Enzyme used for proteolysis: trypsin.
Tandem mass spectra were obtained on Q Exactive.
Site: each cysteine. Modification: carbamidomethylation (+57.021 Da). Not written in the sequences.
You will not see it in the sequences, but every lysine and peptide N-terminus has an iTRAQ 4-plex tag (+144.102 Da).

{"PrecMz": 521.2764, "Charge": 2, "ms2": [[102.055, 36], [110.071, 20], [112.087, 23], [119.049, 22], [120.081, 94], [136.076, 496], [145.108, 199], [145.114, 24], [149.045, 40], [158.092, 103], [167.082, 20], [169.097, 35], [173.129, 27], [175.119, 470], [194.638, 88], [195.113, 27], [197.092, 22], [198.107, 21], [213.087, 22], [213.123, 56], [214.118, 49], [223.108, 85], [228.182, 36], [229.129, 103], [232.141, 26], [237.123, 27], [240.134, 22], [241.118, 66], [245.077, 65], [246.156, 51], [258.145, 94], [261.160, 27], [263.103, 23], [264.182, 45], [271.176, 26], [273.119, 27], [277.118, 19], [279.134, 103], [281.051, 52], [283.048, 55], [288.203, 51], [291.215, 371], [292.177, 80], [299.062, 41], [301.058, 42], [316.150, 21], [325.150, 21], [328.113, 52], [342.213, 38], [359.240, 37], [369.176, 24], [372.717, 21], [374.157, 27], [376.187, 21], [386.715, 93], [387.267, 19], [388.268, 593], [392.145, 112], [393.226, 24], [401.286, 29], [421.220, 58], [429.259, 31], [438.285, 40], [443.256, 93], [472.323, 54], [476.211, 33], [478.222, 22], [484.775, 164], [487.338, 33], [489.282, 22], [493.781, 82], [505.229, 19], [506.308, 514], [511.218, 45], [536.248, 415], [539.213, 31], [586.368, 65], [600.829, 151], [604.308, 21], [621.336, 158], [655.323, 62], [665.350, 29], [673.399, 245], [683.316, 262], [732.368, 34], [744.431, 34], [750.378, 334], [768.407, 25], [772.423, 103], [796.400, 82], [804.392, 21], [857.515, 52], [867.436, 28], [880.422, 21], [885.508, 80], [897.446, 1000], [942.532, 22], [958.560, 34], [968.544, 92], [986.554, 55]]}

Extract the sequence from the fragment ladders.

The precursor at m/z 521.2764, charge 2+, has a neutral mass of 1040.538 Da.

y ions, from the C-terminus, starting at water plus a proton (19.018):
y1 175.119: +156.101 = R
y2 246.156: +71.037 = A
y3 359.240: +113.084 = L/I
y4 506.308: +147.068 = F
y5 621.336: +115.028 = D
y6 750.378: +129.042 = E
Delta (MH+ - last y): 291.17 = F with the terminal +144.10

From a start of one proton (1.007), the b ions read from the N-terminal end:
b1 292.177: +291.170 = F with the terminal +144.10
b2 421.220: +129.043 = E
b3 536.248: +115.028 = D
b4 683.316: +147.068 = F
b5 796.400: +113.084 = L/I
b6 867.436: +71.036 = A
Whole peptide (MH+, less water) minus the last b ion: 156.10 = R

The spectrum matches FEDFLAR, whose calculated mass is 1040.541 Da. The steps do not tell L from I, so the letters chosen there are not shown by the ladders.

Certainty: 0.99
Interpreted peaks: imm. E 102.055; imm. R-NH3 112.087; imm. F 120.081; intact tag 145.108; y(1)-NH3 158.092; y(1) 175.119; y(2)-NH3 229.129; y(2) 246.156; a(1) 264.182; b(1) 292.177; y(3)-NH3 342.213; y(3) 359.240; internal-DFL 376.187; internal-EDF 392.145; a(2) 393.226; b(2) 421.220; y(4)-NH3 489.282; internal-EDFL 505.229; y(4) 506.308; b(3) 536.248; y(5)-NH3 604.308; y(5) 621.336; a(4) 655.323; b(4) 683.316; y(6)-H2O 732.368; y(6) 750.378; a(5) 768.407; b(5) 796.400; b(6) 867.436